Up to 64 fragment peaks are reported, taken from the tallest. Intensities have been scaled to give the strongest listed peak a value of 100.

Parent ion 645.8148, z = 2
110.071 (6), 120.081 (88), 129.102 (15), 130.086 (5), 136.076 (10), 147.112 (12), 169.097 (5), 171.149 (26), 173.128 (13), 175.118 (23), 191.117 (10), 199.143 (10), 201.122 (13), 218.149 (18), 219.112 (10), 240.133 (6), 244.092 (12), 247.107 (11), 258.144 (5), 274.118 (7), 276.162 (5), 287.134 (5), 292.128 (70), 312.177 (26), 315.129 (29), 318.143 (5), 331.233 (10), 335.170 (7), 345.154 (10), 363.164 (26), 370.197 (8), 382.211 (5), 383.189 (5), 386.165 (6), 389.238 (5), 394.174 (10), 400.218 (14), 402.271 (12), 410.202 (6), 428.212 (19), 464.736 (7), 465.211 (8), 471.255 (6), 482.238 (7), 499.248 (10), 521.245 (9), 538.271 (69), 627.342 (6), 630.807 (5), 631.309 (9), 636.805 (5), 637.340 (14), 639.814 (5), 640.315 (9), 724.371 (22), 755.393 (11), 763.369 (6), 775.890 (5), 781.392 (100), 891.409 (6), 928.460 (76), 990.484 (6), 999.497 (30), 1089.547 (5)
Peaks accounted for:
175.118 y1
312.177 y2
538.271 y4
637.340 y5
724.371 y6
781.392 y7
928.460 y8
464.736 y8 2+
999.497 y9
292.128 b3
363.164 b4
521.245 y4-NH3
274.118 b3-H2O
345.154 b4-H2O
335.170 a4
636.805 precursor-H2O 2+
191.117 internal-FA-CO
219.112 internal-FA
110.071 imm. H
120.081 imm. F
Call: SGFAFGSVPEHR
Probability correct: 99%
Competing matches: none close
Mods: none | Mass error: -0.2 ppm | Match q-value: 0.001 | Protein match: Glutamate receptor ionotropic, delta-2 (Grid2, Q61625) | Taxon: Mus musculus | Specificity: one end was not made by the enzyme

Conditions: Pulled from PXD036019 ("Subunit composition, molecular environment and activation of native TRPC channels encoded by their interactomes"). The study covers Mus musculus and Rattus norvegicus. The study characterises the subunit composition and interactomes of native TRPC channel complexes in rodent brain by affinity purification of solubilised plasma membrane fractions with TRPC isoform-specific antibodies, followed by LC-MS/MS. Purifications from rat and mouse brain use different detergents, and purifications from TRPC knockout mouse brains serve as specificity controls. The protease used was trypsin.